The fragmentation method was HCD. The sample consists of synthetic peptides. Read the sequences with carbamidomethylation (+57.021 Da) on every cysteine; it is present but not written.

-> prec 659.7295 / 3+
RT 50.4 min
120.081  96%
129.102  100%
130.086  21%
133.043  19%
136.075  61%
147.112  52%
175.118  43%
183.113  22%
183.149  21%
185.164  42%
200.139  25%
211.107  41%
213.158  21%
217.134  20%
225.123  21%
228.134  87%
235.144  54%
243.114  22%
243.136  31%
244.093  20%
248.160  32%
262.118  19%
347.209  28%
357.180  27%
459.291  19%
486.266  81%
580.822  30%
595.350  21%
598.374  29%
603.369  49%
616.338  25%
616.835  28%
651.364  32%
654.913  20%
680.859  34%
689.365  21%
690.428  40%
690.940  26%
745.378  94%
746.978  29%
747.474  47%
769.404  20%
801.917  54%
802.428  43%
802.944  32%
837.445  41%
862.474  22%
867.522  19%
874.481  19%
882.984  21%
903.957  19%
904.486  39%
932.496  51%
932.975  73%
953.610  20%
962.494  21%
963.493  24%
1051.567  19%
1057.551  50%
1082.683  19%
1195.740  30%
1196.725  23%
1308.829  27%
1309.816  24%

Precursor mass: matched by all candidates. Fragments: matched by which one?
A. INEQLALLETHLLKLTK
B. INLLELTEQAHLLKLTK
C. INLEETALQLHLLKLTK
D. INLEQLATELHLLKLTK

A, peptide INEQLALLETHLLKLTK. Matched b and y ion counts: 11 for A, 3 for B, 3 for C and 6 for D.

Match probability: 99%
Peaks accounted for:
147.112  y1+ +K
248.160  y2+ +T
953.610  y8+
1195.740  y10+ +LE
598.374  y10++
1308.829  y11+ +L
654.913  y11++
690.428  y12++ +A
746.978  y13++ +L
228.134  b2+ +IN
357.180  b3+ +E
129.102  y1-H2O+
130.086  y1-NH3+
211.107  b2-NH3+
200.139  a2+
747.474  y13++ 13C